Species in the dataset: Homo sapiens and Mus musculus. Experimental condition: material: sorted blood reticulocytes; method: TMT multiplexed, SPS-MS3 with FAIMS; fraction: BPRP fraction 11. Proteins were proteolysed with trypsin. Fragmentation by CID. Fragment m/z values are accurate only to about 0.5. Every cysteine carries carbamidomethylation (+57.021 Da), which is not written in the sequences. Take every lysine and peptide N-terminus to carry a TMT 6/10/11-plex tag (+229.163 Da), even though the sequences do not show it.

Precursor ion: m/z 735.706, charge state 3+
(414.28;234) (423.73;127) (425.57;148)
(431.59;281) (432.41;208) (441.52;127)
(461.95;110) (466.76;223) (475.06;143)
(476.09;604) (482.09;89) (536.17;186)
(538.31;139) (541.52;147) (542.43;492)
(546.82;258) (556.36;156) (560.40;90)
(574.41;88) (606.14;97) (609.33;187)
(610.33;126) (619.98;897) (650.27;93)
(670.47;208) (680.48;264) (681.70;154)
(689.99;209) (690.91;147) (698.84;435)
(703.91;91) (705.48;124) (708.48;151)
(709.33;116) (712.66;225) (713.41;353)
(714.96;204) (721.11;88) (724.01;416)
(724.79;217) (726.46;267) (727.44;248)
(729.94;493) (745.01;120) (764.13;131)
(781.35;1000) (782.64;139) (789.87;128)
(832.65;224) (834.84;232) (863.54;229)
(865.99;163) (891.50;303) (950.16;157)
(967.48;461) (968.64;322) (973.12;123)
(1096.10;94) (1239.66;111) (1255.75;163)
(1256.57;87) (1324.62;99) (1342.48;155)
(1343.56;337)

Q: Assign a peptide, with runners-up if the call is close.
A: {"AIQPSHSCQWTAALYSR": 0.99}

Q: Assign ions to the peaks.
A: b2 414.28, b7 2+ 476.09, y4 538.31, b3 542.43, b8-H2O 2+ 546.82, y5 609.33, b9 2+ 619.98, y6 680.48, b10-H2O 2+ 703.91, b5-H2O 708.48, b5 726.46, prec-H2O 3+ 729.94, y7 781.35, b12-H2O 2+ 789.87, y14 2+ 832.65, b6 863.54, y8 967.48, y8 isotope 968.64, y10 1255.75, y10 isotope 1256.57

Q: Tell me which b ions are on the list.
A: b2, b3, b5, b6, b7 and b9.

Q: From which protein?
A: Ubiquitin-associated and SH3 domain-containing protein A (Ubash3a, Q3V3E1, Mus musculus), residues 217 to 233.

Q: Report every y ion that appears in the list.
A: y4, y5, y6, y7, y8, y10 and y14.